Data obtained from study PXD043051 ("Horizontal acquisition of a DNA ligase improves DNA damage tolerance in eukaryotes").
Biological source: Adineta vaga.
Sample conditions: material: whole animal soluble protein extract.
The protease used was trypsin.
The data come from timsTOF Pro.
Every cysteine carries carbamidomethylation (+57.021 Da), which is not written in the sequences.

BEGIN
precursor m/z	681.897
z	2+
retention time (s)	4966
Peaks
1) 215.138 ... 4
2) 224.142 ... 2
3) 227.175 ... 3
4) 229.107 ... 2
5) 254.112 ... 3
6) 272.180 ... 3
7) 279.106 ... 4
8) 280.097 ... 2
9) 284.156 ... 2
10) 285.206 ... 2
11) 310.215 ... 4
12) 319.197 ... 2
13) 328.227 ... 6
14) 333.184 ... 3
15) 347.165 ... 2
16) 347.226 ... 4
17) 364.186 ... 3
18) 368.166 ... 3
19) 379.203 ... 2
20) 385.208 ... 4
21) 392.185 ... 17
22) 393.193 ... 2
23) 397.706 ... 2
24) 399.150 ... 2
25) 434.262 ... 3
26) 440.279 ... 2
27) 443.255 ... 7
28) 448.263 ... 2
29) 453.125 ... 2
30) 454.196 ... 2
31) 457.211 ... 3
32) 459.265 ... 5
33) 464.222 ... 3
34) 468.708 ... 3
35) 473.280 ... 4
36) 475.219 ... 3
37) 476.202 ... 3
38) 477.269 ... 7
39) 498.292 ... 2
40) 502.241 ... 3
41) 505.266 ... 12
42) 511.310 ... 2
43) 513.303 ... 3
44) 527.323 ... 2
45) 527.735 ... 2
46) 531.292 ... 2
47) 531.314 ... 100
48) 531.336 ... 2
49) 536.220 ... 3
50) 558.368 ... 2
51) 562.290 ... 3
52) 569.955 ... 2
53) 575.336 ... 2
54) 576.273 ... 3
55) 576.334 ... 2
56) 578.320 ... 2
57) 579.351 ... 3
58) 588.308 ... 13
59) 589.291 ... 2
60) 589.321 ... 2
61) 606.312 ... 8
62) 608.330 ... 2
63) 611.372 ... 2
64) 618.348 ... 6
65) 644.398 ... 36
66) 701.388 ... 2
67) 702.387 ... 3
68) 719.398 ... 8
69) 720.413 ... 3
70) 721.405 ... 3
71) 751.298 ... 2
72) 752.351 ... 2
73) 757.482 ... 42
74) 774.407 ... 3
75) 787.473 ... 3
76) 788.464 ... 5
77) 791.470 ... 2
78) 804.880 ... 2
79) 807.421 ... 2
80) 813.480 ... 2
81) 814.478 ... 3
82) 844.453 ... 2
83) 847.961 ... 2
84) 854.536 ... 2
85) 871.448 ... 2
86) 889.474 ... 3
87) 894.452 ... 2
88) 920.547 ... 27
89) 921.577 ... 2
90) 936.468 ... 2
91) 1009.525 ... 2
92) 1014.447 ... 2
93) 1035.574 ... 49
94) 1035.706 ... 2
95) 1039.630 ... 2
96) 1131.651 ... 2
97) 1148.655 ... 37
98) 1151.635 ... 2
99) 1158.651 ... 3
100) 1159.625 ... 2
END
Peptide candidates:
  TIIDYLIP[Oxidation]LSAK, tentative
Neutral mass: 1361.779 Da
Ions assigned:
* 531.314 = y5
* 644.398 = y6
* 757.482 = y7
* 920.547 = y8
* 1035.574 = y9
* 1148.655 = y10
* 215.138 = b2
* 328.227 = b3
* 443.255 = b4
* 606.312 = b5
* 719.398 = b6
* 513.303 = y5-H2O
* 310.215 = b3-H2O
* 588.308 = b5-H2O
* 701.388 = b6-H2O
* 814.478 = b7-H2O
* 578.320 = a5
* 227.175 = internal II
* 385.208 = internal P[Oxidation]LSA
* 392.185 = internal IDY
* 505.266 = internal IIDY